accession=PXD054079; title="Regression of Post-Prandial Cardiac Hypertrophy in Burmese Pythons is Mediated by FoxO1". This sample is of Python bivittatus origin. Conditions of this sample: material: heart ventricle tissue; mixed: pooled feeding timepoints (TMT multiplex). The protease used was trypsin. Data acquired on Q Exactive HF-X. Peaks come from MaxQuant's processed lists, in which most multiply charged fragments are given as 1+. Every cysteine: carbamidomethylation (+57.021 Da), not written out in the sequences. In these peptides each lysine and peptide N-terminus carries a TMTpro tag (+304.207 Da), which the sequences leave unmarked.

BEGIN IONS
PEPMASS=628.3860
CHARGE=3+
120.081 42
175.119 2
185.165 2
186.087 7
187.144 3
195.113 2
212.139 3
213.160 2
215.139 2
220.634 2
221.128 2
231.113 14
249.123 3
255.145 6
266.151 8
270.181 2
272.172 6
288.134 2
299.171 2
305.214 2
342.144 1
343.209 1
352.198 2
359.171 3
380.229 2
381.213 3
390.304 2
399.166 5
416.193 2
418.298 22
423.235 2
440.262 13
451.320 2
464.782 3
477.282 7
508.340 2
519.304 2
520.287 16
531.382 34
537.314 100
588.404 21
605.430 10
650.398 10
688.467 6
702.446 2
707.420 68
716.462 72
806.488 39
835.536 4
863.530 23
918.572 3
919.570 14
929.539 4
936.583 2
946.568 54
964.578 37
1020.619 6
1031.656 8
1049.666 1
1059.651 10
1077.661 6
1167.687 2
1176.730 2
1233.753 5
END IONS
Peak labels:
537.314,y5
716.462,b4
707.420,y7
946.568,b6-H2O
120.081,imm F
806.488,y8
964.578,b6
531.382,b2
863.530,b5
418.298,b1
588.404,b3
520.287,y5-NH3
231.113,internal-FT-H2O
919.570,y9
440.262,y4
650.398,y6
1059.651,b7-H2O
266.151,internal-PPA
186.087,internal-GQ
272.172,y2
255.145,y2-NH3
1020.619,y10
688.467,a4
1077.661,b7
1233.753,b9
835.536,a5
249.123,internal-FT
187.144,internal-TL-CO
1176.730,b8
175.119,y1
215.139,internal-TL
221.128,internal-FT-CO
270.181,internal-LVG
936.583,a6
390.304,a1
195.113,internal-PP
213.160,internal-LV
1167.687,y11
299.171,internal-LGQ
185.165,internal-LV-CO
423.235,y4-NH3
305.214,cleaved tag
220.634,y4 2+
343.209,y3
1049.666,a7
Peptide: LLGQFTLVGIPPAPR - almost certain
Elemental formula: C83[13C]7H148N20[15N]2O21; Mass error: -0.2 ppm; Bonds covered: 14 of 14; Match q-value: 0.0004; Organism: Python bivittatus; Measured neutral mass: 1882.136 Da